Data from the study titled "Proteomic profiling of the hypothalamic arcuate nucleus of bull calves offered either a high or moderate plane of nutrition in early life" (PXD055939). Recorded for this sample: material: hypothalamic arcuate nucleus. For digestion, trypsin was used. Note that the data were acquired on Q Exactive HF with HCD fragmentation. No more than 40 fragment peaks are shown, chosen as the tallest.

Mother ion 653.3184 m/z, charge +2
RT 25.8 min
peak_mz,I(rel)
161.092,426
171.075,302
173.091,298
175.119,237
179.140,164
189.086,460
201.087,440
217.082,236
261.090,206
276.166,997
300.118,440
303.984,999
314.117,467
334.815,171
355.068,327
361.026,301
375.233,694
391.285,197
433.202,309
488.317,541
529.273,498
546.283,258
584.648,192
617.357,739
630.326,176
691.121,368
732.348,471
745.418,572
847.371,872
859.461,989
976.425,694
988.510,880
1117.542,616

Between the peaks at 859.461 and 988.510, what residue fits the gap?
Gap: 129.049 | Match: glutamate (E) | Residue mass: 129.043

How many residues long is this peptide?
It contains 11 residues.

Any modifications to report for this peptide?
No, none to report.

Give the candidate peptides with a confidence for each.
TSEENQELVTR (confidence 99%)

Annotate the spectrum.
{"161.092": "a2", "171.075": "b2-H2O", "175.119": "y1", "189.086": "b2", "217.082": "internal SE", "276.166": "y2", "300.118": "b3-H2O", "375.233": "y3", "488.317": "y4", "617.357": "y5", "745.418": "y6", "859.461": "y7", "988.510": "y8", "1117.542": "y9"}
Looks chimeric with: EAMEDGEIDGNK (2+, m/z 654.27): b2 201.087, y4 433.202, y5 546.283, y7 732.348, y8 847.371, y9 976.425